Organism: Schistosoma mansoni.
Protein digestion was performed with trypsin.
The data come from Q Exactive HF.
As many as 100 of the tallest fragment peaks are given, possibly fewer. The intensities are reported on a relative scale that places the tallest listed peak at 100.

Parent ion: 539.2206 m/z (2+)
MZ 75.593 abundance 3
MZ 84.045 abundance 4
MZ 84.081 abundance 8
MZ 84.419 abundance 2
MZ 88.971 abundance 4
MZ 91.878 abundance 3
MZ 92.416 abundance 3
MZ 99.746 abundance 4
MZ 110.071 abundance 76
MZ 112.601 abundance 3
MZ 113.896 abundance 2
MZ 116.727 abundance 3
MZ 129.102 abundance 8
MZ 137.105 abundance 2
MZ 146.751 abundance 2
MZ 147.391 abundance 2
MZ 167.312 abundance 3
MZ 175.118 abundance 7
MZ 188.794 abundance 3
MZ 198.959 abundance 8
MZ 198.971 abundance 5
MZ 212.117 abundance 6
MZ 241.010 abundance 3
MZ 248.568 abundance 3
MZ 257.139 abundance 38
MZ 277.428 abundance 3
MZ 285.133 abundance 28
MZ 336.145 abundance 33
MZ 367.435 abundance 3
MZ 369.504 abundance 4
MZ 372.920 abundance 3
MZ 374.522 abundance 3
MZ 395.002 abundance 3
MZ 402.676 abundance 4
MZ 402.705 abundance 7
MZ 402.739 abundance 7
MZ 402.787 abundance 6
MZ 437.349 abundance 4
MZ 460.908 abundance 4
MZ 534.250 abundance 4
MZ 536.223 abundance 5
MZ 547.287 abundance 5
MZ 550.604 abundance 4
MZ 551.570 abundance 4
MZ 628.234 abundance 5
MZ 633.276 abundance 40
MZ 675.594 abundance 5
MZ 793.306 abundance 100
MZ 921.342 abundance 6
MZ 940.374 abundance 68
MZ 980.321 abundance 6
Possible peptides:
1. HFC[Carbamidomethyl]PSC[Carbamidomethyl]NR	99%
PTMs: carbamidomethylation on C3 and carbamidomethylation on C6
Calculated monoisotopic mass: 1076.4280 Da
Mass error: -1.3 ppm
Matched intensity: 64%
Bonds covered: 5 of 7
Source protein: LITAF domain-containing protein (G4VQL3)
Species: Schistosoma mansoni
Order taken from the database: S5-N7
Peaks accounted for: [(175.118, "y1"), (536.223, "y4"), (633.276, "y5"), (793.306, "y6"), (940.374, "y7"), (285.133, "b2"), (257.139, "a2"), (110.071, "imm. H")]